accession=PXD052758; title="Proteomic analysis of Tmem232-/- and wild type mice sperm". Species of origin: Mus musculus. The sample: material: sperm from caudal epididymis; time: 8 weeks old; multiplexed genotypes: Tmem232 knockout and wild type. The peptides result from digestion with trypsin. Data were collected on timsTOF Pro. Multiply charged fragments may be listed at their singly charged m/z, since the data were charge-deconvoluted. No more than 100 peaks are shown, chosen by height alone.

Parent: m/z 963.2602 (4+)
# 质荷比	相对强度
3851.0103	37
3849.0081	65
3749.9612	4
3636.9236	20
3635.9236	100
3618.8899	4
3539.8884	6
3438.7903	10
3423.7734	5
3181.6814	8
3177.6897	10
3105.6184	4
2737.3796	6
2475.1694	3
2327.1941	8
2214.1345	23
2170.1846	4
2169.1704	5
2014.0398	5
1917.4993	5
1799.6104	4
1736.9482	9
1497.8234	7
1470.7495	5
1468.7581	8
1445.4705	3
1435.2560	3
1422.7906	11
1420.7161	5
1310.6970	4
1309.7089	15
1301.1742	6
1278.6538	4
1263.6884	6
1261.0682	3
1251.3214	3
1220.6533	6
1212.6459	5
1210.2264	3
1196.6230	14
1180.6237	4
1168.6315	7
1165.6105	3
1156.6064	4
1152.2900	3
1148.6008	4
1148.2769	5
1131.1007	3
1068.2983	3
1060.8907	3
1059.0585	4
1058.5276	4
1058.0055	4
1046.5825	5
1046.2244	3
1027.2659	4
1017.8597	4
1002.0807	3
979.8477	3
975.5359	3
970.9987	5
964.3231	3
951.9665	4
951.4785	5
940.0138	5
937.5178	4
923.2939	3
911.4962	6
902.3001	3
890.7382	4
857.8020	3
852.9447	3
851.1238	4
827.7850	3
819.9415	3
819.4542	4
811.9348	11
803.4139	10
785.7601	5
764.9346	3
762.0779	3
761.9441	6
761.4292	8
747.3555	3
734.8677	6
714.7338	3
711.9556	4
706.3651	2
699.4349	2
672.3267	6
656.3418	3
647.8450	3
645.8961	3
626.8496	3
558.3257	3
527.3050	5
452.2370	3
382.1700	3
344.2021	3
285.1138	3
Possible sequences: {"VDPVNFKLLSHC[Carbamidomethyl]LLVTLASHHPADFTPAVHASLDK": "90%"}
Formula: C175H273N47O49S; Calculated mass: 3849.0036 Da; Intensity explained: 32%; Cleavages seen: 13 of 34; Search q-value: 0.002; Precursor neutral mass: 3849.012 Da; Stretches of unproven order: V1-D2, P3-F6, K7-L8, L9-S10, H11-C12, V15-T16, A18-H20, P22-T26, P27-V29, H30-K35
Identified fragments: 672.3267 = b6, 734.8677 = y14++, 803.4139 = y15++, 937.5178 = y9, 975.5359 = b17++, 979.8477 = y27+++, 1002.0807 = b18-H2O++, 1060.8907 = b29+++, 1212.6459 = y33+++, 1220.6533 = y23++, 1468.7581 = y14, 2014.0398 = y19, 2214.1345 = y21, 2327.1941 = y22, 2737.3796 = y25, 3618.8899 = y33-NH3, 3635.9236 = y33, 3636.9236 = y33 isotope